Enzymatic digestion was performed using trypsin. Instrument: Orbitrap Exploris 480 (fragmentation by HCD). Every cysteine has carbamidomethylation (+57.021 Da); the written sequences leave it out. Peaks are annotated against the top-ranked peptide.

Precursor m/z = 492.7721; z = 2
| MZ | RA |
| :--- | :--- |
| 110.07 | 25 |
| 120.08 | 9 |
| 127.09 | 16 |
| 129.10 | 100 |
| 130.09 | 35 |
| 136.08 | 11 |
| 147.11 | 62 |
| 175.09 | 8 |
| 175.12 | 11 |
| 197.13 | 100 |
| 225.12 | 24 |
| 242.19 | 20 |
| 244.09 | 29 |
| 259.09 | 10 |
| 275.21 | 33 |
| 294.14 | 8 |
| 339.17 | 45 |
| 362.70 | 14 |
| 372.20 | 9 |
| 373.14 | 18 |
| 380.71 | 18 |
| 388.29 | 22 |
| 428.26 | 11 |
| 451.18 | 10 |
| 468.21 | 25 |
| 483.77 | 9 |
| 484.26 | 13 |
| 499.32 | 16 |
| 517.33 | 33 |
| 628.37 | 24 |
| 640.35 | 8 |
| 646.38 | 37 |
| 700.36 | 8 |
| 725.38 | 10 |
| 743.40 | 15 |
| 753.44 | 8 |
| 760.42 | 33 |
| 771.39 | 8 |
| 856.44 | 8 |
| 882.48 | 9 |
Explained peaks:
- y1 +K, 147.11
- y2 +K, 275.21
- y3 +L, 388.29
- y4 +E, 517.33
- y5 +E, 646.38
- y6 +N, 760.42
- y6^2, 380.71
- b2 +(pyro)-QL, 225.12
- b3 +N, 339.17
- b4 +E, 468.21
- y1-H2O, 129.10
- y1-NH3, 130.09
- y4-H2O, 499.32
- y5-H2O, 628.37
- y6-NH3, 743.40
- y6-NH3^2, 372.20
- b4-NH3, 451.18
- a2, 197.13
- prec-H2O^2, 483.77
- prec-NH3^2, 484.26
- internal-LK, 242.19
- internal-NE, 244.09
- internal-EE, 259.09
- internal-NEE, 373.14
Leading candidate: (pyro)-QLNEELKK (near certain)
Molecular formula: C43H73N11O15
Monoisotopic mass: 983.5288 Da
Mass error: +0.9 ppm
Intensity explained: 81%
Bond coverage: 6 of 7
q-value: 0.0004
Observed mass: 983.530 Da
Stretches of unproven order: Q1-L2